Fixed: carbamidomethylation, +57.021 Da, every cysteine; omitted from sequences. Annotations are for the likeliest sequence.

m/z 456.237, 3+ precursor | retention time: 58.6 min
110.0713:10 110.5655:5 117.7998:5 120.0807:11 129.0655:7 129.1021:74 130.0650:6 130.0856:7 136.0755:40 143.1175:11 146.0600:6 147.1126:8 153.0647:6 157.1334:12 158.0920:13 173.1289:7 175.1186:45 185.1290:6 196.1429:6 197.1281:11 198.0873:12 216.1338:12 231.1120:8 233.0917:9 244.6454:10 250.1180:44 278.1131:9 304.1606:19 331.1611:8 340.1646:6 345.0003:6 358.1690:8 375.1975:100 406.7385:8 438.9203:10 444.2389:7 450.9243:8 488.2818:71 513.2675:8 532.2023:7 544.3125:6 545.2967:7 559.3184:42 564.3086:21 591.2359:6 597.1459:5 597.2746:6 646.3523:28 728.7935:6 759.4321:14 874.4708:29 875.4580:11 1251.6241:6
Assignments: 175.1186 = y1 +R | 304.1606 = y2 +E | 375.1975 = y3 +A | 488.2818 = y4 +L | 244.6454 = y4++ | 559.3184 = y5 +A | 646.3523 = y6 +S | 759.4321 = y7 +L | 545.2967 = y10++ +SKD | 278.1131 = b2 +NY | 158.0920 = y1-NH3 | 358.1690 = y3-NH3 | 591.2359 = b5-NH3 | 250.1180 = a2 | 157.1334 = int(AL-CO) | 185.1290 = int(AL) | 216.1338 = int(SK) | 331.1611 = int(SKD) | 136.0755 = imm Y
Candidates, best first:
1. NYSKDLSALAER, probability 99%
Monoisotopic mass: 1365.6888 Da
Explained intensity: 58%
Backbone bonds with an ion: 8 of 11
Source protein: Metal-dependent hydrolase (BATR1942_01415, A0ABM5LTS1)
Species: Bacillus atrophaeus
Observed mass: 1365.689 Da

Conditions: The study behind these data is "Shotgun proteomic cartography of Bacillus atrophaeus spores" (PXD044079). The sample was prepared from Bacillus atrophaeus ATCC 9372. Experimental condition: strain: ATCC 9372; material: spores; extract: SDS-PAGE single band, trypsin digest. Protease used: trypsin. Instrument | Q Exactive HF.